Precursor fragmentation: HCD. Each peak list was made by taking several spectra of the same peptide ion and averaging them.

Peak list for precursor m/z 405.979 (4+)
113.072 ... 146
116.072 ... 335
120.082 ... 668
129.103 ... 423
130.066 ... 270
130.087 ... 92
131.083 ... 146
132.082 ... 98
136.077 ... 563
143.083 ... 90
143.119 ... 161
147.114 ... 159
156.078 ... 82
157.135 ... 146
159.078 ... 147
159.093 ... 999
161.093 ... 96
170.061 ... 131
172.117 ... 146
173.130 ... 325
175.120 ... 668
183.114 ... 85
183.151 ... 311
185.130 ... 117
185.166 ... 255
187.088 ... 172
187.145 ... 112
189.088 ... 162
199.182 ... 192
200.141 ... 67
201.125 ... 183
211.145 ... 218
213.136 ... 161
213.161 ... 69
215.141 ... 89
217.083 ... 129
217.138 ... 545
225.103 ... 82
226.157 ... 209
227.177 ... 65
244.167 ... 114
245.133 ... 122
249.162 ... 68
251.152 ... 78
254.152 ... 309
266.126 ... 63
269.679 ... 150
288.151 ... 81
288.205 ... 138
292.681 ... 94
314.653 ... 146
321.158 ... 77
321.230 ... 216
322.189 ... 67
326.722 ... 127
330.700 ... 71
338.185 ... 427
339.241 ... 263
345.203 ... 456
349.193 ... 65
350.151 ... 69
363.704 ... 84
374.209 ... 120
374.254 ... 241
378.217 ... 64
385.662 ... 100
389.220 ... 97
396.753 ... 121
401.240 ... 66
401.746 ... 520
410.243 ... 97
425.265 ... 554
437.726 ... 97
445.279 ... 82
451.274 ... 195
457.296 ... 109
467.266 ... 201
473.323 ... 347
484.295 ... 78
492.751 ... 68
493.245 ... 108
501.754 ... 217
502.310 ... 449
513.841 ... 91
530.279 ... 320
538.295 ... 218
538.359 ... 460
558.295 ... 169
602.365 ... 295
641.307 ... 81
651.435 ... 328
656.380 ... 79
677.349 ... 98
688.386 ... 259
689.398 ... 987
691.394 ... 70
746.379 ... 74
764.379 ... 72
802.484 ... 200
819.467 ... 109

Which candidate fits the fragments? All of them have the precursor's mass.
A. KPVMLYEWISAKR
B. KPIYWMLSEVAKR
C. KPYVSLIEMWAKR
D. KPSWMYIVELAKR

B, which is KPIYWMLSEVAKR. Ion matches (b and y): 5 for A, 13 for B, 8 for C and 4 for D.

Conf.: 99%
Annotation: {"y1 +R": 175.120, "y3 +AK": 374.254, "y4 +V": 473.323, "y5 +E": 602.365, "y6 +S": 689.398, "y6(2+)": 345.203, "y7 +L": 802.484, "y7(2+)": 401.746, "y8(2+) +M": 467.266, "b2 +KP": 226.157, "b3 +I": 339.241, "b4 +Y": 502.310, "b5 +W": 688.386, "y5-18(2+)": 292.681, "b3-18": 321.230, "b4-18": 484.295, "internal PIY": 374.209, "Y immonium": 136.077, "W immonium": 159.093}